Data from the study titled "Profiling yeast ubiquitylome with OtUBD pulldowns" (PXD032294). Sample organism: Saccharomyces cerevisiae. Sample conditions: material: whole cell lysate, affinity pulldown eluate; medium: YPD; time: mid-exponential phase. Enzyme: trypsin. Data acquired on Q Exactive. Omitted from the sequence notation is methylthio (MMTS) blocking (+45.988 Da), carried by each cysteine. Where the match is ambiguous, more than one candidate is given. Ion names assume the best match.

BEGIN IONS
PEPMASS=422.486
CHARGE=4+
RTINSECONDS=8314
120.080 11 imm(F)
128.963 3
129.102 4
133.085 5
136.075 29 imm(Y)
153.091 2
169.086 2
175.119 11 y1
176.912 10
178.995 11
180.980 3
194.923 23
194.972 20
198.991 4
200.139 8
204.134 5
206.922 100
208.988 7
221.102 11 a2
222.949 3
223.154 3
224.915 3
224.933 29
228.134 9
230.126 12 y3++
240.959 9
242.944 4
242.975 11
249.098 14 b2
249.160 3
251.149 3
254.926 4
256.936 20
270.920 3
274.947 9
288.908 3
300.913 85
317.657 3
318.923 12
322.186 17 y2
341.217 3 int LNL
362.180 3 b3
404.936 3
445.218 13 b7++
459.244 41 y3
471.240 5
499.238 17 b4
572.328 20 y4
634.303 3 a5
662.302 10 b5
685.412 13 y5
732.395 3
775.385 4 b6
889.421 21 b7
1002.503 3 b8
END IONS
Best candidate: (-17.03)-QHIHYLNLLIHFR, probability 99%
Mods: cyclisation to pyroglutamate on the N-terminus; Elemental formula: C81H119N23O17; Monoisotopic mass: 1685.9154 Da; Bond coverage: 11 of 12; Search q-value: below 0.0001; From protein: Nucleoporin NUP120 (NUP120, P35729); Protein's organism: Saccharomyces cerevisiae; Precursor neutral mass: 1685.915 Da